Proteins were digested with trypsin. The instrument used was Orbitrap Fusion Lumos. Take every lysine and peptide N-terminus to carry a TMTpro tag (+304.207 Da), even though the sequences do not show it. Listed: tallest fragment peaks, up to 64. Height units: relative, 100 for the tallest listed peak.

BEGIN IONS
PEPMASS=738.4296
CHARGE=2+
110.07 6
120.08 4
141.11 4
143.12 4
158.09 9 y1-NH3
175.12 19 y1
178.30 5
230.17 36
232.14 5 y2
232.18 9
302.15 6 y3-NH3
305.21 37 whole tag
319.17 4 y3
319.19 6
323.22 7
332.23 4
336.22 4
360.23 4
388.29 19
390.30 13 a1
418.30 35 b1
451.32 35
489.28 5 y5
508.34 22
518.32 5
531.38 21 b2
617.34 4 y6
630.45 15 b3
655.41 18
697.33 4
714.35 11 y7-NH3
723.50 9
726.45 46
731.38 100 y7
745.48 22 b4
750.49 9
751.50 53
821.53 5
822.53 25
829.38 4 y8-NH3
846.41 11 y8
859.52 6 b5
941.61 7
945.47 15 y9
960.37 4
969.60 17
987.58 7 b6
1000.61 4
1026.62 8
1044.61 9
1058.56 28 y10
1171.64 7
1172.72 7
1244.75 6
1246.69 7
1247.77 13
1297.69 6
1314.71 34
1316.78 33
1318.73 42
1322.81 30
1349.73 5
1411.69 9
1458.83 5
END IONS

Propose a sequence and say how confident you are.
  LLVDNQGLSGR (confidence 0.99)

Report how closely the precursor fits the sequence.
The theoretical value, m/z 738.4287, yields a relative error of +1.2 ppm.